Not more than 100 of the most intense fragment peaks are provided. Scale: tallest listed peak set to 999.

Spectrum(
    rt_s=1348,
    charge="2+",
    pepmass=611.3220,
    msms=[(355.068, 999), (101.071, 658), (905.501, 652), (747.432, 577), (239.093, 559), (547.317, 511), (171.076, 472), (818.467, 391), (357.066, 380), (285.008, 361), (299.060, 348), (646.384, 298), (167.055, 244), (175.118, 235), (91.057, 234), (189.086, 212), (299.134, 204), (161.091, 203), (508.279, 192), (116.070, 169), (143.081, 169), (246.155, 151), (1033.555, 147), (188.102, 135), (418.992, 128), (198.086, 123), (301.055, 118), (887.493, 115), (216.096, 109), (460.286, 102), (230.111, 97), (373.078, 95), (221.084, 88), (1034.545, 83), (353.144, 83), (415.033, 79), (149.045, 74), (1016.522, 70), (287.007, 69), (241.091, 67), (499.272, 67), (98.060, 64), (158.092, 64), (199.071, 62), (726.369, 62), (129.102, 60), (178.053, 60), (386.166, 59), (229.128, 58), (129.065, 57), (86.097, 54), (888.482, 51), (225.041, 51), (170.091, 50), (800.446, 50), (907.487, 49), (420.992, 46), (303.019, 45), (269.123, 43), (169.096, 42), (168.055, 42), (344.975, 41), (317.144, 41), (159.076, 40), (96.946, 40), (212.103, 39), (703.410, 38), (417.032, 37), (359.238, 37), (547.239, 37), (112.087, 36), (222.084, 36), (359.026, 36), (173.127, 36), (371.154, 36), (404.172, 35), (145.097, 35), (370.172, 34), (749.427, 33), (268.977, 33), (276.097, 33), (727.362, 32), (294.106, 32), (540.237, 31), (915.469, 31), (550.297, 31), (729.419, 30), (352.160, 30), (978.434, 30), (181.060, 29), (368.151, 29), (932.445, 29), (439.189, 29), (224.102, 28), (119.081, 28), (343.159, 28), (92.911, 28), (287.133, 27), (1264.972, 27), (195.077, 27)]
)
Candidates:
1. STQSATVSTIAR	very strong, 99%
PTMs: none
Elemental formula: C49H88N16O20
Precursor error: -5.4 ppm
Explained intensity: 46%
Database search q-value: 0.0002
Source protein: Transcriptional regulator, MarR family (NITMOv2_3818, A0A0K2GGW6)
Residues: 55-66
Species: Nitrospira moscoviensis
Measured neutral mass: 1220.629 Da
Residues the ladder does not order: S1-T2
Ions assigned:
mz,ion
101.07,imm Q
905.50,y9
747.43,y7
547.32,y5
171.08,b2-H2O
818.47,y8
646.38,y6
175.12,y1
189.09,b2
299.13,b3-H2O
161.09,a2
508.28,y10-H2O 2+
246.16,y2
1033.56,y10
887.49,y9-H2O
460.29,y4
1016.52,y10-NH3
158.09,y1-NH3
386.17,b4-H2O
229.13,y2-NH3
86.10,imm L/I
888.48,y9-NH3
269.12,int QSA-H2O
317.14,b3
359.24,y3
112.09,imm R-NH3
404.17,b4
729.42,y7-H2O
287.13,int QSA

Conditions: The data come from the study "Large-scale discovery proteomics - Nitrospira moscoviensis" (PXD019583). Species of origin: Nitrospira moscoviensis. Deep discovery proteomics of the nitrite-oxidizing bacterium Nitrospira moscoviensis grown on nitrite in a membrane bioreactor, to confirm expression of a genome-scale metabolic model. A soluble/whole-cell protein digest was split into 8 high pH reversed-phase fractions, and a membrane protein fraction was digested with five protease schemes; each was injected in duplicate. Conditions of this sample: run type: fraction series; strain: M-1; genome: NZ_CP011801.1; material: cells; medium: NOB mineral salts medium with nitrite; setting: membrane bioreactor, steady state; extract: soluble protein fraction, high pH reversed-phase fractionated; fraction: high pH fraction 2. Digestion: trypsin. Instrument of acquisition: Q Exactive.